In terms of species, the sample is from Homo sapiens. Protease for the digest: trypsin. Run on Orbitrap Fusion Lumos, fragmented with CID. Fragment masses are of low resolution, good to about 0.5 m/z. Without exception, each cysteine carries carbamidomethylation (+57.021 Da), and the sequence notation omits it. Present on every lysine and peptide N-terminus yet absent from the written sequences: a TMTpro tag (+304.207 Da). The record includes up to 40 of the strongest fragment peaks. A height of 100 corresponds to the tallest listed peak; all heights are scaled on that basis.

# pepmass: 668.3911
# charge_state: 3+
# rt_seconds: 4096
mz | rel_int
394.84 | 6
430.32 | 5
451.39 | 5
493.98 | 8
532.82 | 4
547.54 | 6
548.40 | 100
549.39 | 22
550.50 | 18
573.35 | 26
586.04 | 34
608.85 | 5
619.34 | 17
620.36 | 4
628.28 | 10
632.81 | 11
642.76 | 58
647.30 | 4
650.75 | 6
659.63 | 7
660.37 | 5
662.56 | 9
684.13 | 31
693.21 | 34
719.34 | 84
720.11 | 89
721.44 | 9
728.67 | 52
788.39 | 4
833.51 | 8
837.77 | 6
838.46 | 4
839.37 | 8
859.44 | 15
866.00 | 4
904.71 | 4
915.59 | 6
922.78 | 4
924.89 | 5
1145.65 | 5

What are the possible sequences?
EACAHLLAITAPK, probability 99%

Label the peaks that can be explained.
y2 (548.40), b9(2+) (642.76), b11(2+) (728.67), b10(2+) (693.21), b8(2+) (586.04), b10-H2O(2+) (684.13), y2+i (549.39), y3 (619.34), parent-H2O(3+) (662.56), y5 (833.51), b6(2+) (493.98), y1 (451.39), y3+i (620.36), y6 (904.71), b3-H2O (647.30)

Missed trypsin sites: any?
No.

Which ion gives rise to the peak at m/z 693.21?
The peak at m/z 693.21 is the ion b10(2+), which here means the first 10 residues (EACAHLLAIT), charge 2+.

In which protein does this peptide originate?
Sperm-associated antigen 1 (SPAG1, Q07617), residues 823 to 835.

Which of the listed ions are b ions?
b6, b8, b9, b10 and b11.